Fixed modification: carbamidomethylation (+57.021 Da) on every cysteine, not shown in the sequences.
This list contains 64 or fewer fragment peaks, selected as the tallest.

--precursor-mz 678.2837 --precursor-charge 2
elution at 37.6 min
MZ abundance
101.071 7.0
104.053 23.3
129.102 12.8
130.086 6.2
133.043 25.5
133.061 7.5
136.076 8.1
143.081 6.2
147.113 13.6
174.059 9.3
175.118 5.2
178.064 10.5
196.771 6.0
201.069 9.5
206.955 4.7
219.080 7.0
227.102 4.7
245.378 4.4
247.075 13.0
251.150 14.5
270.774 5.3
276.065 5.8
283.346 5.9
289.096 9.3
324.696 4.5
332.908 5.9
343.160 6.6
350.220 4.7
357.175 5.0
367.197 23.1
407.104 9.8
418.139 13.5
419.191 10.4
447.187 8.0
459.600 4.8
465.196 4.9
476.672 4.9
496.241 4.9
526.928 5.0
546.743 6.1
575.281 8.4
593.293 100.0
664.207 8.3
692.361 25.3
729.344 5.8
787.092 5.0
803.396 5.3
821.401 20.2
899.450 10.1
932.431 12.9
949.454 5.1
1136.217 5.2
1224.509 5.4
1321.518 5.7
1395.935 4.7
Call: MDCQEVPEGYK
Confidence in the match: secure
Mods: only the fixed ones
Chemical formula: C56H86N14O21S2
Calculated mass: 1354.5533 Da
Error: -0.4 ppm
Cleavages seen: 9 of 10
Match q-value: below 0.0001
Protein's organism: Dicentrarchus labrax
Marked peaks: imm. Q = 101.071; imm. M = 104.053; y1-H2O = 129.102; y1-NH3 = 130.086; imm. C(cam) = 133.043; imm. Y = 136.076; y1 = 147.113; a2 = 219.080; PE internal = 227.102; b2 = 247.075; DC internal = 276.065; CQ internal = 289.096; QEV internal = 357.175; y3 = 367.197; b3 = 407.104; CQE internal = 418.139; PEGY internal = 447.187; y4 = 496.241; y5-H2O = 575.281; y5 = 593.293; b5 = 664.207; y6 = 692.361; y7-H2O = 803.396; y7 = 821.401; y8-NH3 = 932.431; y8 = 949.454; y10 = 1224.509

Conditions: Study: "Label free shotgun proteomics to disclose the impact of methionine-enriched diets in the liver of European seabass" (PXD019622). Taxon: Dicentrarchus labrax. Cleaved with trypsin. The measurements were made on Q Exactive.